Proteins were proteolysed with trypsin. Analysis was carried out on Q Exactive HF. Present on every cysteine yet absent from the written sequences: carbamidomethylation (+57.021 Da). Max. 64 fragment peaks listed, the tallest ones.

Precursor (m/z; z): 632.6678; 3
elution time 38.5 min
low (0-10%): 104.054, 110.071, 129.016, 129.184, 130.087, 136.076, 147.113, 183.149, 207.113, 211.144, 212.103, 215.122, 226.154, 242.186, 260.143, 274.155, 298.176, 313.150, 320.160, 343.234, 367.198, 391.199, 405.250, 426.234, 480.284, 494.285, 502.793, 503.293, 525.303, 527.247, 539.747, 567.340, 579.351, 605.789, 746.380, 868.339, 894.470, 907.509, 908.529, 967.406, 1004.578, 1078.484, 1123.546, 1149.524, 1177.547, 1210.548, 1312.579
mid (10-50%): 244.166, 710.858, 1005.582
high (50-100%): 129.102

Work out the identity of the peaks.
mz,ion
147.113,y1+ +K
244.166,y2+ +P
343.234,y3+ +V
894.470,y8+
1123.546,y11+ +GGD
605.789,y12++ +S
710.858,y14++ +PI
746.380,y15++ +A
242.186,b2+ +IK
405.250,b3+ +Y
129.102,y1-H2O+
130.087,y1-NH3+
226.154,y2-H2O+
298.176,internal PIS
527.247,internal PISGGD
110.071,imm. H
136.076,imm. Y

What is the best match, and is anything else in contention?
IKYAPISGGDHAEVDVPK
Match confidence: confident

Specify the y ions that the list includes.
y1, y2, y3, y8, y11, y12, y14 and y15.

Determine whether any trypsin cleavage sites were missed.
Number missed: 1, directly after K2.